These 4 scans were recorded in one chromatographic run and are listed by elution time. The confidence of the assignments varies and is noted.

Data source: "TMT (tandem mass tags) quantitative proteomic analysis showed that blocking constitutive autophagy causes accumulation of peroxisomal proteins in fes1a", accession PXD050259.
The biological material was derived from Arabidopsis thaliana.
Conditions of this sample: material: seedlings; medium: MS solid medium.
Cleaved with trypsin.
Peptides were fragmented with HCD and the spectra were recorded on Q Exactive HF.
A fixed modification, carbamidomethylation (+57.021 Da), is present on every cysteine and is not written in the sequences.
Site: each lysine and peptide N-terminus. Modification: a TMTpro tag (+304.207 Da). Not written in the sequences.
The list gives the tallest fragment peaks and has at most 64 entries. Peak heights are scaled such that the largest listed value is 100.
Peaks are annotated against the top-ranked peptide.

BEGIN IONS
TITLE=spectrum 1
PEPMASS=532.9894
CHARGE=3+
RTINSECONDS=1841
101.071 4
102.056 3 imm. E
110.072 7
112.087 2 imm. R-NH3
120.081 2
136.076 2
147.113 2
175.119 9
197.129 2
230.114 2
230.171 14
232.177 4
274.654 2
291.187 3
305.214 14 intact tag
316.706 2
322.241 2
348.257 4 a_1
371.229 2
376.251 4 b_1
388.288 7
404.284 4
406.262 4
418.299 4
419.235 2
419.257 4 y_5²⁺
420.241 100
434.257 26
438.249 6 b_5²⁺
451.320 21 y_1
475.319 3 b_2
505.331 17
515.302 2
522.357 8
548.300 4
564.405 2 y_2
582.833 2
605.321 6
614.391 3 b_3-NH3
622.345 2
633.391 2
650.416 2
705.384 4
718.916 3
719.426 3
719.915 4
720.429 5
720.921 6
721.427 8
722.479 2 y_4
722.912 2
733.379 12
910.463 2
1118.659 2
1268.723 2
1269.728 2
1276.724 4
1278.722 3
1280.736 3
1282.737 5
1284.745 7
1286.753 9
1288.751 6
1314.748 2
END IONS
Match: AVREDSALK (0.80) or none of these (0.20)
Observed mass: 1595.946 Da

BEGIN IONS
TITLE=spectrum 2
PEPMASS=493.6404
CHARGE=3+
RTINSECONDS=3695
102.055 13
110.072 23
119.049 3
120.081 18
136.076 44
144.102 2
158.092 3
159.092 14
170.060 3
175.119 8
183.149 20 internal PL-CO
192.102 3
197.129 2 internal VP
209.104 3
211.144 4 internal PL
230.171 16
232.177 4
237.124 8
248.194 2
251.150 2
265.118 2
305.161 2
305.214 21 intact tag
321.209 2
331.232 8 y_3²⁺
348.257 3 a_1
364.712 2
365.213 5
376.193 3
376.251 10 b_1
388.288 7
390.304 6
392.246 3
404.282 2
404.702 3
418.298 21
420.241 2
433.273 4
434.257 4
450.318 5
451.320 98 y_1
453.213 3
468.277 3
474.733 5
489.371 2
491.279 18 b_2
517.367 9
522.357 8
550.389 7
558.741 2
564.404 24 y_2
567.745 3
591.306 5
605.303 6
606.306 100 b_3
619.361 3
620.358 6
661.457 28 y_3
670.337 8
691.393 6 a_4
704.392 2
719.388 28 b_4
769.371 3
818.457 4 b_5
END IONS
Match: ADDIVPLK (0.95)
Precursor error: -0.5 ppm
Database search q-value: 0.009
Observed mass: 1477.899 Da
Order taken from the database: none

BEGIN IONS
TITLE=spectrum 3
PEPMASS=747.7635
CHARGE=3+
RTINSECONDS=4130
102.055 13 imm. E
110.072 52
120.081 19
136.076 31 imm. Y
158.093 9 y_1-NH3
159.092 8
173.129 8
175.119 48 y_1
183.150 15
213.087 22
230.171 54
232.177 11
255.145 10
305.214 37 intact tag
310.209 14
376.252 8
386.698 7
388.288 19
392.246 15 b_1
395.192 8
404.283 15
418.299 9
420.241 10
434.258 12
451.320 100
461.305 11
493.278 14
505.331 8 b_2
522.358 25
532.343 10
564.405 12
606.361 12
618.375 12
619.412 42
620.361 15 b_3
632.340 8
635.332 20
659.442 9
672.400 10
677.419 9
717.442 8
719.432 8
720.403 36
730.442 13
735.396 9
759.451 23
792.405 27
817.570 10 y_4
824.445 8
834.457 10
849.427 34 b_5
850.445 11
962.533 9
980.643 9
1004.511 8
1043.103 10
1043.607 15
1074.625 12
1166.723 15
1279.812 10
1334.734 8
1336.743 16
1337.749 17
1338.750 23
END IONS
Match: SIDNDILGEYPIKR (0.60) or none of these (0.40)
Observed mass: 2240.269 Da

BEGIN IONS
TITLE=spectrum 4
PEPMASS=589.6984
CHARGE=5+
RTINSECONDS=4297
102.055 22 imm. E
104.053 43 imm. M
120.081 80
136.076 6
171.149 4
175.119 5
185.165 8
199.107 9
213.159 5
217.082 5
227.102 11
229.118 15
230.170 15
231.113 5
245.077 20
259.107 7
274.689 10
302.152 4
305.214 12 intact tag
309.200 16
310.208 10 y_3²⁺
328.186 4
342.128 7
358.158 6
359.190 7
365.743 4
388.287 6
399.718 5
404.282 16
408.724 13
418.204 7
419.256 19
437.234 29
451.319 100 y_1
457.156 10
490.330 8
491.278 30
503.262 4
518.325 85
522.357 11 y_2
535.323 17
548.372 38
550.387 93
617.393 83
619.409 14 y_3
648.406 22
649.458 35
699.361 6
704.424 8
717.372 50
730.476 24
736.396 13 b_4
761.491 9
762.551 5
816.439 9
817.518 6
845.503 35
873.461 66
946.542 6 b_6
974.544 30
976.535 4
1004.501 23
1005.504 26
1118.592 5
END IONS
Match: M[+15.9949]GINPIM[+15.9949]MSAGELESGNAGEPAK (0.35) or M[+15.9949]GINPIMM[+15.9949]SAGELESGNAGEPAK (0.25) or none of these (0.40)
Observed mass: 2943.456 Da
Likely co-fragmented peptide: GEPEVGMLVVK, charge 3, m/z 589.35; its peaks: b_2 491.278, y_2 550.387, y_3 649.458, b_4 717.372, b_5 816.439, b_6 873.461, b_7 1004.501